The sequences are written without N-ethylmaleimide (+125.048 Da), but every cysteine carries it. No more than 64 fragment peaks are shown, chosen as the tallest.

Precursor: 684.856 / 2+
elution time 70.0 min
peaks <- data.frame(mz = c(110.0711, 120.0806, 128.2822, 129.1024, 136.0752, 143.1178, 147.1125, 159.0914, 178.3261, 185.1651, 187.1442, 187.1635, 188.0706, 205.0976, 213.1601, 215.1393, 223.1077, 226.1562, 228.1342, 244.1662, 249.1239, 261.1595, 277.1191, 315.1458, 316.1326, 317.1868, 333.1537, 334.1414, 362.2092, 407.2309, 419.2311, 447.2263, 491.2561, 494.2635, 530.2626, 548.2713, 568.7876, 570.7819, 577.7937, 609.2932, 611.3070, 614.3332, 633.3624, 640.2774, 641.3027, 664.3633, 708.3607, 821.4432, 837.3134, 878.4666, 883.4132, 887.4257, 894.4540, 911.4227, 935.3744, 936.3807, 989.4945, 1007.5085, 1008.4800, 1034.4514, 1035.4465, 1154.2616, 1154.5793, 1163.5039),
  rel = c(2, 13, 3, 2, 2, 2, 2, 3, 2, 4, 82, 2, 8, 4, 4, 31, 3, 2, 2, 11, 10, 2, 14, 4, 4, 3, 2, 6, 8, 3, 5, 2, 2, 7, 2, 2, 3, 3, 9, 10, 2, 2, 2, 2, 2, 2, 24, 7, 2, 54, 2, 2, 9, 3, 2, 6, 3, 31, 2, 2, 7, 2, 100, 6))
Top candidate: TIFEGIVDSYPK
How sure: confident, 99%
Alternatives: none
Molecular formula: C64H97N13O20 | Theoretical neutral mass: 1367.6973 Da | Matched intensity: 82% | Bond coverage: 10 of 11 | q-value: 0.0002 | Precursor neutral mass: 1367.697 Da | Order taken from the database: T1-I2
Ions assigned: {"120.0806": "imm(F)", "129.1024": "y1-H2O+", "136.0752": "imm(Y)", "147.1125": "y1+", "185.1651": "int IV-CO", "187.1442": "a2+", "213.1601": "int IV", "215.1393": "b2+", "226.1562": "y2-H2O+", "244.1662": "y2+", "249.1239": "int FE-CO", "261.1595": "int IF", "277.1191": "int FE", "316.1326": "int FEG-H2O", "334.1414": "int FEG", "362.2092": "b3+", "407.2309": "y3+", "447.2263": "int IFEG", "491.2561": "b4+", "494.2635": "y4+", "530.2626": "b5-H2O+", "548.2713": "b5+", "568.7876": "y10-H2O++", "577.7937": "y10++", "609.2932": "y5+", "708.3607": "y6+", "821.4432": "y7+", "878.4666": "y8+", "989.4945": "y9-H2O+", "1007.5085": "y9+", "1154.5793": "y10+"}

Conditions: Species in the dataset: Yarrowia lipolytica and Rhodotorula toruloides. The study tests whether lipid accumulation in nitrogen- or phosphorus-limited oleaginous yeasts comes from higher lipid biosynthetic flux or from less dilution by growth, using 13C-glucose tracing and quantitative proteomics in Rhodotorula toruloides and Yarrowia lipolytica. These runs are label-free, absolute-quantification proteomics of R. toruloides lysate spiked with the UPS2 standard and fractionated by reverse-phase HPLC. Experimental condition: strain: IFO0880; material: cells; method: label-free data-dependent acquisition, Orbitrap Fusion Lumos. The protease here was trypsin. Fragmentation method: HCD.